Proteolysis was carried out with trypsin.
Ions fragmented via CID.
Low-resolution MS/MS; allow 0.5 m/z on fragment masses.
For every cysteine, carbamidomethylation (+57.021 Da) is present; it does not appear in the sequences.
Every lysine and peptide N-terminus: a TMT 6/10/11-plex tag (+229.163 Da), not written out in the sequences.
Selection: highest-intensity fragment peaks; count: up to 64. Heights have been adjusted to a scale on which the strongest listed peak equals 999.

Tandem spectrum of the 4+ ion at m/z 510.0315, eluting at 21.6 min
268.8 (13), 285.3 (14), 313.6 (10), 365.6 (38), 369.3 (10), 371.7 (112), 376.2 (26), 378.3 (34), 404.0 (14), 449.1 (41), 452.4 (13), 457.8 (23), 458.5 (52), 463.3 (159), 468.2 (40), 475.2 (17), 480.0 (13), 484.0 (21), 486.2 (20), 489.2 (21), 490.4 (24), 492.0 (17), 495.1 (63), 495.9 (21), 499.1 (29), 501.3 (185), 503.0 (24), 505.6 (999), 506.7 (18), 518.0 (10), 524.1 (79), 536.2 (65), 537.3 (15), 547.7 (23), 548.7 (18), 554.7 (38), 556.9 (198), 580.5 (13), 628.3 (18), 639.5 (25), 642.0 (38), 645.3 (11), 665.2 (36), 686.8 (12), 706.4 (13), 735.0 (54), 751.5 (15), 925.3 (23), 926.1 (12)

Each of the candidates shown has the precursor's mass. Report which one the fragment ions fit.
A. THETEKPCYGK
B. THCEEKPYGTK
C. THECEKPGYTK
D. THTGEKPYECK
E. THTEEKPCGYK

Chosen: D (THTGEKPYECK). For the b and y ions, the match counts are 6 for A, 5 for B, 4 for C, 23 for D and 9 for E.

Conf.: secure
Labelled peaks: 376.2 (y1); 536.2 (y2); 665.2 (y3); 925.3 (y5); 463.3 (y5²⁺); 735.0 (y8²⁺); 468.2 (b2); 378.3 (b5²⁺); 556.9 (b6²⁺); 371.7 (b6³⁺); 501.3 (b9³⁺); 547.7 (b6-H2O²⁺); 505.6 (precursor-H2O⁴⁺); 537.3 (y2+i); 926.1 (y5+i)